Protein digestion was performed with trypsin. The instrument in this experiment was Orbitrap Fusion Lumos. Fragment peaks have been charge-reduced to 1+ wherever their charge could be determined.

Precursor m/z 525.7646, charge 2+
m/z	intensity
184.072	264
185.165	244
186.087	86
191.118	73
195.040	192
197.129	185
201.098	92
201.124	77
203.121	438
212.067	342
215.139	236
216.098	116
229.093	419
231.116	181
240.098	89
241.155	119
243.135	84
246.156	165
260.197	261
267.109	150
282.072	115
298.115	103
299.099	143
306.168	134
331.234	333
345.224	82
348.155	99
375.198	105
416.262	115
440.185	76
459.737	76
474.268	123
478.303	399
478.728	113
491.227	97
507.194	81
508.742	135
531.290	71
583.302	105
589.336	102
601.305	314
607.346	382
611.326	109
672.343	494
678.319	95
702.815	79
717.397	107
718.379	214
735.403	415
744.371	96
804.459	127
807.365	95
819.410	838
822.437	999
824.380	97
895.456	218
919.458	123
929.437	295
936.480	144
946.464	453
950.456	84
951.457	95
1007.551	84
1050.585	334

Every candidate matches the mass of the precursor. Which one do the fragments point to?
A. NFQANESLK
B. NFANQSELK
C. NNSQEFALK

Choice C, NNSQEFALK. b and y ion matches: 2 for A, 3 for B and 8 for C.

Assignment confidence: 0.99
Ion assignments:
260.197 → y2+
331.234 → y3+
478.303 → y4+
607.346 → y5+
735.403 → y6+
822.437 → y7+
936.480 → y8+
229.093 → b2+
589.336 → y5-H2O+
717.397 → y6-H2O+
718.379 → y6-NH3+
919.458 → y8-NH3+
459.737 → y8-H2O++
212.067 → b2-NH3+
298.115 → b3-H2O+
299.099 → b3-NH3+
201.098 → a2+
348.155 → int EFA